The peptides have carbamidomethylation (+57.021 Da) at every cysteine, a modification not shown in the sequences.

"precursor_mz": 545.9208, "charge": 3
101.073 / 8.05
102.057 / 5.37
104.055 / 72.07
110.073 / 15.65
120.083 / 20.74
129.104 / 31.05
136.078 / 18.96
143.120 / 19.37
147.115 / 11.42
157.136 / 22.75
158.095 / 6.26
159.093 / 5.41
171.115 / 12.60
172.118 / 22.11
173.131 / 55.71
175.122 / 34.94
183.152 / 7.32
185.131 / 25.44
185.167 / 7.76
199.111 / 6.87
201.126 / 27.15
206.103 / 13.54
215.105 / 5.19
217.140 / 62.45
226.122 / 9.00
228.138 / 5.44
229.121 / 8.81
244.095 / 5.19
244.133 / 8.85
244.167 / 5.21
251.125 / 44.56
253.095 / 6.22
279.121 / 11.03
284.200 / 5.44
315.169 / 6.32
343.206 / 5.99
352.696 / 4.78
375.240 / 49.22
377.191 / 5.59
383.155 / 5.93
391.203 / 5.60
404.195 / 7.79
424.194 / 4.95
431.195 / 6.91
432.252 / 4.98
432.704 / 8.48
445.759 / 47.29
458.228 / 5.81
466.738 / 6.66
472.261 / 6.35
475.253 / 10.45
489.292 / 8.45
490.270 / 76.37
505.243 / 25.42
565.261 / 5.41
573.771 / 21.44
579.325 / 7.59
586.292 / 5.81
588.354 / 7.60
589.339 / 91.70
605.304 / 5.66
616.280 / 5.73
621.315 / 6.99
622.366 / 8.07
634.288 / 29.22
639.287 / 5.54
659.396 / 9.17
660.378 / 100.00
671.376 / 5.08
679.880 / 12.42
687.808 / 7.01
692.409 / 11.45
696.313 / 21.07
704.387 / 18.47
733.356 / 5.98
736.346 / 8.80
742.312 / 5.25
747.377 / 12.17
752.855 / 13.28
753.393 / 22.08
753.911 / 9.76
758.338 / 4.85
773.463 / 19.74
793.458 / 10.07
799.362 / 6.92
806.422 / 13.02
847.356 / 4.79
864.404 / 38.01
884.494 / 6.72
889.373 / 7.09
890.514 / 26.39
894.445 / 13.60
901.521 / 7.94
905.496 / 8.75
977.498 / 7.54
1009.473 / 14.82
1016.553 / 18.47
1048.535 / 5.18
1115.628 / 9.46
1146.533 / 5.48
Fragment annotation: 102.06 is imm E; 104.06 is imm M; 110.07 is imm H; 120.08 is imm F; 158.10 is y1-NH3; 175.12 is y1; 217.14 is a2; 383.16 is int. NMH; 404.20 is y3; 458.23 is int. LETN; 505.24 is y4; 565.26 is y9-NH3 2+; 573.77 is y9 2+; 616.28 is y5-H2O; 634.29 is y5; 639.29 is y10 2+; 696.31 is y11 2+; 742.31 is b6; 747.38 is y6; 752.86 is y12 2+; 894.45 is y7; 1009.47 is y8; 1146.53 is y9
Peptide matches: {"MINMHDFLETNDR": "99%"}
PTMs: none; Matched intensity: 26%; Measured neutral mass: 1634.741 Da
Likely interfering peptide: TVPTIFIGDK/2 at m/z 545.82, with 147.12 is y1; 201.13 is b2; 432.25 is y4; 579.33 is y5; 692.41 is y6; 793.46 is y7; 890.51 is y8

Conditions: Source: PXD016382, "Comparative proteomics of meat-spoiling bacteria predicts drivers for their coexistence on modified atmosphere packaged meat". Cleaved with trypsin. Recorded with HCD fragmentation (instrument: Q Exactive HF-X).